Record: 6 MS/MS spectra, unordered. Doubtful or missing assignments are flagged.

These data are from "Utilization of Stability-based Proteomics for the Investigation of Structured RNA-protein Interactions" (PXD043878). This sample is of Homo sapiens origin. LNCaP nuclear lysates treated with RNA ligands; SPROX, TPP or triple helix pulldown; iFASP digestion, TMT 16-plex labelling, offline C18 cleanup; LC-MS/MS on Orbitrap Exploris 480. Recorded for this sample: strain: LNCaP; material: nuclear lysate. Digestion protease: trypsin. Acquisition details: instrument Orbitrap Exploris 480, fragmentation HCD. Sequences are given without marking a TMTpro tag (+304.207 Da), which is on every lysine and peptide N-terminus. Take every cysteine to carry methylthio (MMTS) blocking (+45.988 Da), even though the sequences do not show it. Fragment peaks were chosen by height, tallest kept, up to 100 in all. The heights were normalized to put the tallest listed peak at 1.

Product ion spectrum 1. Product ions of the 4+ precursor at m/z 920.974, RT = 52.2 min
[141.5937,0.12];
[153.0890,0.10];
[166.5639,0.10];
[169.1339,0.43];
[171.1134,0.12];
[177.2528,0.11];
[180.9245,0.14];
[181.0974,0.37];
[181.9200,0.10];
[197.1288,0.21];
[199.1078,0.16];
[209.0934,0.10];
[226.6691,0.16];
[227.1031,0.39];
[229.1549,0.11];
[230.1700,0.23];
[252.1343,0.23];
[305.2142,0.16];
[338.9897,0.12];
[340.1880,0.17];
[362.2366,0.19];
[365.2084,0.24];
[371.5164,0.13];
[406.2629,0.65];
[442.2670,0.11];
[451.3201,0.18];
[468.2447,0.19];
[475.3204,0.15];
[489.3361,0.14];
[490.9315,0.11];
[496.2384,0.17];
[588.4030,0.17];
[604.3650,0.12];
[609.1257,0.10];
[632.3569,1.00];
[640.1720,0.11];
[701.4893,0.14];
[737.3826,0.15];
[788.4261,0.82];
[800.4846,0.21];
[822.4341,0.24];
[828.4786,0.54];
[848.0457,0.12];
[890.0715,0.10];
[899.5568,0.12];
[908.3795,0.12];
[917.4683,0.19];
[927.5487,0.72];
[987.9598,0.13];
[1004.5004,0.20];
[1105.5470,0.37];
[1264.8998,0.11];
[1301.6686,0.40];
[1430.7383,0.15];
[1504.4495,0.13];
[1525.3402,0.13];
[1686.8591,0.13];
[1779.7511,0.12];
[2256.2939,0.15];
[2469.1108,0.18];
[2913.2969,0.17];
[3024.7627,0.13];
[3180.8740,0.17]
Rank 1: TPEPVVPTAPELQPSTSTDQPVTSEPTSQVTR
Confidence: good
Runners-up: none found
Chemical formula: C152[13C]7H259N39[15N]2O58
Backbone bonds with an ion: 9 of 31
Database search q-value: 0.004
Peak annotations: 632.3569 = b3, 788.4261 = y7, 927.5487 = b6, 406.2629 = b1, 828.4786 = b5, 1301.6686 = y12, 1105.5470 = y10, 800.4846 = a5, 1004.5004 = y9, 917.4683 = y8, 468.2447 = internal PELQ, 340.1880 = internal PEL, 496.2384 = internal PTAPE, 305.2142 = tag ion, 475.3204 = a2, 899.5568 = a6, 604.3650 = a3

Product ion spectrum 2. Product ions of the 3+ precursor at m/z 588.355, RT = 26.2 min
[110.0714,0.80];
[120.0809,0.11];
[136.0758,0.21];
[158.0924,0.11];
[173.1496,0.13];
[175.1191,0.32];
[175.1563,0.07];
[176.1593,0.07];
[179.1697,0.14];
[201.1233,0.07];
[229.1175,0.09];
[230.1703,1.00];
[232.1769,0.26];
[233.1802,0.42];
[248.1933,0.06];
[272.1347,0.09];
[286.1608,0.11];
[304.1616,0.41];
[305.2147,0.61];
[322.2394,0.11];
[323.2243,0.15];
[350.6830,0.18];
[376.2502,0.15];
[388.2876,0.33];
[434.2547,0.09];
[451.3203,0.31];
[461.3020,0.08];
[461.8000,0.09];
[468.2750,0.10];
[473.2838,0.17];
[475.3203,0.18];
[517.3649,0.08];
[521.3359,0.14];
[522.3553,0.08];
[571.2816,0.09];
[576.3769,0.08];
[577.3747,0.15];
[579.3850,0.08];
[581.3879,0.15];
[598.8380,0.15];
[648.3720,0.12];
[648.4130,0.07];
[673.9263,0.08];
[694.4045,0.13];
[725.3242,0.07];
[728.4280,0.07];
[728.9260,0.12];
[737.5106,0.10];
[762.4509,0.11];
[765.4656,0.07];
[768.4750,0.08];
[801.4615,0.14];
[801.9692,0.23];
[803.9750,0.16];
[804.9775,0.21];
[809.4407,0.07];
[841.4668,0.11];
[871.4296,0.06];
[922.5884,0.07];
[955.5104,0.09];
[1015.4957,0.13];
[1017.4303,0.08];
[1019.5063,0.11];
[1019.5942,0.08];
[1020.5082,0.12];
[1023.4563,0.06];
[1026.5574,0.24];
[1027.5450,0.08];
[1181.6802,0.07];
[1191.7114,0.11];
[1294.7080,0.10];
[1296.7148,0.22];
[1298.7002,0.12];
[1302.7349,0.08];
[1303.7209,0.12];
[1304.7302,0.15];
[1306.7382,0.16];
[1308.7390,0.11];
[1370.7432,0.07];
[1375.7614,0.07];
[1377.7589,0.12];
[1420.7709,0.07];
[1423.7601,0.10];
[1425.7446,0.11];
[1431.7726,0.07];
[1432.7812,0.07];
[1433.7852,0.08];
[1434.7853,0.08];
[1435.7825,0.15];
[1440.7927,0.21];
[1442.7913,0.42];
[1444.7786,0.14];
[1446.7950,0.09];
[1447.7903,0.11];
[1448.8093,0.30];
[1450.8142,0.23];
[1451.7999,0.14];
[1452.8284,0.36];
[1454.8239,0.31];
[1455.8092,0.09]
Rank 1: KANFKDQ
Confidence: good
Runners-up: none found
Chemical formula: C61[13C]21H134N14[15N]6O21
Backbone bonds with an ion: 4 of 6
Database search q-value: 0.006
Peak annotations: 305.2147 = tag ion, 1026.5574 = y6, 694.4045 = y3, 841.4668 = y4, 120.0809 = immonium F, 737.5106 = b1, 461.8000 = b3++, 955.5104 = y5, 922.5884 = b3

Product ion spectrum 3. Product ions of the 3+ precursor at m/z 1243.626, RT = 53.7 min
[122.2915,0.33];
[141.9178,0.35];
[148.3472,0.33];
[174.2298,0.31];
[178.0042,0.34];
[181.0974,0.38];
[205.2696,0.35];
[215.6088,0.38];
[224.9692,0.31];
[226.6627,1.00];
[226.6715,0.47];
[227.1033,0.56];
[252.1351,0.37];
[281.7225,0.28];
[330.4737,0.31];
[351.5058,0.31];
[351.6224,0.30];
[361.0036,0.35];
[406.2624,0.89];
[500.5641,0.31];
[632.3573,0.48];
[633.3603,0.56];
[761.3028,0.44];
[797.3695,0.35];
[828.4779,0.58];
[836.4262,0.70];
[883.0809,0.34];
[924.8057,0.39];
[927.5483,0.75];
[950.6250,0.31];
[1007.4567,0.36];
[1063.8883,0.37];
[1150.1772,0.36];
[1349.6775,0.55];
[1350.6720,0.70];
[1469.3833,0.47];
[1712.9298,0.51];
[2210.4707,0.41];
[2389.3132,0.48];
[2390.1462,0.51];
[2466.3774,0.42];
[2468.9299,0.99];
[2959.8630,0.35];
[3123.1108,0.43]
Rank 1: TPEPVVPTAPELQPSTSTDQPVTSEPTYQATR
Confidence: tentative
Runners-up: none found
Peak annotations: 406.2624 = b1, 927.5483 = b6, 1350.6720 = y12 iso1, 836.4262 = y7, 828.4779 = b5, 1349.6775 = y12, 632.3573 = b3

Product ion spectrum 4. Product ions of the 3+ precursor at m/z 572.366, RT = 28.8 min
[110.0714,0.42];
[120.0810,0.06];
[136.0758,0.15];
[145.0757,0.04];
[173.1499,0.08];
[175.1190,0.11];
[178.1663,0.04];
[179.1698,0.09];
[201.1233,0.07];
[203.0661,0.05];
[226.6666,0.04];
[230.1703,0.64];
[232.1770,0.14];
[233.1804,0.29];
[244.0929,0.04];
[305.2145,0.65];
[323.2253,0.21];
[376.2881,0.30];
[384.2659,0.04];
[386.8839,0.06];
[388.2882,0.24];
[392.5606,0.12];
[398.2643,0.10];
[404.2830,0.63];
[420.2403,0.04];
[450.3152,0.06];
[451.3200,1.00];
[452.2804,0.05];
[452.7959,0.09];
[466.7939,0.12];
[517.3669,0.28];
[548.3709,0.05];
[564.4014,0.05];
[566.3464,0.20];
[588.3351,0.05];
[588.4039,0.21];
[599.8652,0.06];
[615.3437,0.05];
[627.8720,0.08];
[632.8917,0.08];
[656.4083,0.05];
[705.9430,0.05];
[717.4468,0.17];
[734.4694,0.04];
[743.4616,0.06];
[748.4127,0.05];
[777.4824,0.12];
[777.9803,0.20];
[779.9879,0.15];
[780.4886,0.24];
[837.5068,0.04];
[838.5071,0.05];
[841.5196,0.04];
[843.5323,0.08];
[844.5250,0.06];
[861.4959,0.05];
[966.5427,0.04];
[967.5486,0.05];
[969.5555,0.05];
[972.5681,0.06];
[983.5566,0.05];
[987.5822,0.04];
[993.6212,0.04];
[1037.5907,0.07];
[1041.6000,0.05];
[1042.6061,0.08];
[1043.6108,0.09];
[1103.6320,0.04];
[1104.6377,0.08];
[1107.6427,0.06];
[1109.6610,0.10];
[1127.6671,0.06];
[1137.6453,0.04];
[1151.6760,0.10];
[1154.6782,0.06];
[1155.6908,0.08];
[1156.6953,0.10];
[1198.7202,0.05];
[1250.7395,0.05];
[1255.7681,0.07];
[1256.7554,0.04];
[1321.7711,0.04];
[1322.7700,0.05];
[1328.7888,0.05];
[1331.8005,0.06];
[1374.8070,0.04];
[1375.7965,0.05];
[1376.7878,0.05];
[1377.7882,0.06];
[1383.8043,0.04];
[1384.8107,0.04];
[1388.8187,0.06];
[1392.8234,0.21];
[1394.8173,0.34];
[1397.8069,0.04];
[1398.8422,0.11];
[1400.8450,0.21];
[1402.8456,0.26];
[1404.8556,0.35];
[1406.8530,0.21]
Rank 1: VIAEKDK
Confidence: firm
Runners-up: none found
Chemical formula: C59[13C]21H138N12[15N]6O21
Backbone bonds with an ion: 6 of 6
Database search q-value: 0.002
Peak annotations: 451.3200 = y1, 305.2145 = tag ion, 404.2830 = b1, 376.2881 = a1, 517.3669 = b2, 588.4039 = b3, 566.3464 = y2, 717.4468 = b4, 632.8917 = b6++, 599.8652 = y5++, 656.4083 = y6++, 1198.7202 = y5, 748.4127 = internal AEKD

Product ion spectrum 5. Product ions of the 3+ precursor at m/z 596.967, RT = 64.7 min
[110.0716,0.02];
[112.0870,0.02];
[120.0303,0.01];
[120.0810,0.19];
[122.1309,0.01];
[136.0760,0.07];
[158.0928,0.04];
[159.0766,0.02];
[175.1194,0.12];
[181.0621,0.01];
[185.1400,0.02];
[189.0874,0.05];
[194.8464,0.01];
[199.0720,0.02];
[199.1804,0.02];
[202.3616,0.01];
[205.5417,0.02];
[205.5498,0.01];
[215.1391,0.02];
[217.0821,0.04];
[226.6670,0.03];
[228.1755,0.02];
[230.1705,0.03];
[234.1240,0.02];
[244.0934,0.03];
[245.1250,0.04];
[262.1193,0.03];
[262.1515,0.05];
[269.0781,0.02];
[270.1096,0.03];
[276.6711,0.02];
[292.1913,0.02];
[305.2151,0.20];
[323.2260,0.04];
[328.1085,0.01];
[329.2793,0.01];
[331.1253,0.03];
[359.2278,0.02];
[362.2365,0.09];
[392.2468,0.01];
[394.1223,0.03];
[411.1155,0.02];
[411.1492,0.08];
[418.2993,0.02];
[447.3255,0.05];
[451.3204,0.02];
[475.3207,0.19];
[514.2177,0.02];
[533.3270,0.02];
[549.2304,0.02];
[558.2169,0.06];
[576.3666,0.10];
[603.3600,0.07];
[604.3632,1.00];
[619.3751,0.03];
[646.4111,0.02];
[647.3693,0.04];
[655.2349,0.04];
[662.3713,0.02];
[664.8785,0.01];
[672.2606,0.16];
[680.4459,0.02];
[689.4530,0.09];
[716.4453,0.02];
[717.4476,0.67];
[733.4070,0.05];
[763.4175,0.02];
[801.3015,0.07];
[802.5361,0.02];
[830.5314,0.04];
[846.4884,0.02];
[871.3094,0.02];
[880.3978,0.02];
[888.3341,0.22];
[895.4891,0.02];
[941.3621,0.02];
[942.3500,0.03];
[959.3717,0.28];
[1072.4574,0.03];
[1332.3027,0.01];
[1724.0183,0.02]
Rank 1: GLELIASENFCSR
Confidence: firm
Runners-up: none found
Chemical formula: C70[13C]7H126N18[15N]2O24S2
Backbone bonds with an ion: 12 of 12
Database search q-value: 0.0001
Peak annotations: 604.3632 = b3, 717.4476 = b4, 959.3717 = y8, 888.3341 = y7, 305.2151 = tag ion, 475.3207 = b2, 120.0810 = immonium F, 672.2606 = y5, 175.1194 = y1, 576.3666 = a3, 689.4530 = a4, 362.2365 = b1, 411.1492 = y3, 801.3015 = y6, 558.2169 = y4, 189.0874 = internal SE-CO, 447.3255 = a2, 262.1515 = y2, 245.1250 = y2-NH3, 655.2349 = y5-NH3, 158.0928 = y1-NH3, 830.5314 = b5, 217.0821 = internal SE, 244.0934 = internal EN, 331.1253 = internal SEN, 1072.4574 = y9, 394.1223 = y3-NH3, 262.1193 = internal NF, 942.3500 = y8-NH3, 234.1240 = internal NF-CO, 941.3621 = y8-H2O, 112.0870 = immonium R-NH3, 411.1155 = internal NFC, 871.3094 = y7-NH3, 802.5361 = a5, 199.0720 = internal SE-H2O, 159.0766 = internal AS

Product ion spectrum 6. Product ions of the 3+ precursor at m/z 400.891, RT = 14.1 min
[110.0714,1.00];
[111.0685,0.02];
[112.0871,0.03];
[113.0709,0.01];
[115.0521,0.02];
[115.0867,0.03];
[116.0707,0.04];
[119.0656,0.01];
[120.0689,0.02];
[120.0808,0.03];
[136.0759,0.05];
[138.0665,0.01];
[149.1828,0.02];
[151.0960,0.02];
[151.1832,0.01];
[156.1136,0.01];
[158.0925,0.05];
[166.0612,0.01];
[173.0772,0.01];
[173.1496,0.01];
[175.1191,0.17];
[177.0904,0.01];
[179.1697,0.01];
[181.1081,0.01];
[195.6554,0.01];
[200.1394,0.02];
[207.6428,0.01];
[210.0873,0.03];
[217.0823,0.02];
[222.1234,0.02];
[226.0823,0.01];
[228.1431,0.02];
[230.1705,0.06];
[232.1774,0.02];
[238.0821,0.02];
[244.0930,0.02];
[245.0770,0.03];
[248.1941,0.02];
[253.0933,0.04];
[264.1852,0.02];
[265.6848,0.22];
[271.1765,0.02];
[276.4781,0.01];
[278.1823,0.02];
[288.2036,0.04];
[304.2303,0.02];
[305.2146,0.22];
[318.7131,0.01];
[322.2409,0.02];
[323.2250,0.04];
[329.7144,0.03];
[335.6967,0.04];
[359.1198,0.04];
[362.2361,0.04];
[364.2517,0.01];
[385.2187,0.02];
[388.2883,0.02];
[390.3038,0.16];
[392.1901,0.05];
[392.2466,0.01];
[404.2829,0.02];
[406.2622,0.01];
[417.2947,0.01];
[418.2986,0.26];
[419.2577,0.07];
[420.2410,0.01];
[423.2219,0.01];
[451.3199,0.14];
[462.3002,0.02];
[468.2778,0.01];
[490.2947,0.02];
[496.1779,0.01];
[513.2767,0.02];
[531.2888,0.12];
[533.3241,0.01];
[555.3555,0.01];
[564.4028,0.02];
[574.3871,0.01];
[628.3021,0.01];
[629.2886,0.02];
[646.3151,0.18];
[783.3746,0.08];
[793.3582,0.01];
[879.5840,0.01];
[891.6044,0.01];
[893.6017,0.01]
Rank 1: IHDENLR
Confidence: firm
Runners-up: none found
Chemical formula: C45[13C]7H86N14[15N]2O16
Backbone bonds with an ion: 5 of 6
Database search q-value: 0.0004
Peak annotations: 110.0714 = immonium H, 418.2986 = b1, 305.2146 = tag ion, 646.3151 = y5, 175.1191 = y1, 390.3038 = a1, 531.2888 = y4, 783.3746 = y6, 158.0925 = y1-NH3, 392.1901 = y6++, 335.6967 = b3++, 288.2036 = y2, 253.0933 = internal HD, 359.1198 = internal DEN, 112.0871 = immonium R-NH3, 245.0770 = internal DE, 217.0823 = internal DE-CO, 271.1765 = y2-NH3, 278.1823 = b2++, 629.2886 = y5-NH3, 513.2767 = y4-H2O, 385.2187 = y3-NH3, 244.0930 = internal EN, 496.1779 = internal HDEN, 628.3021 = y5-H2O, 555.3555 = b2, 226.0823 = internal EN-H2O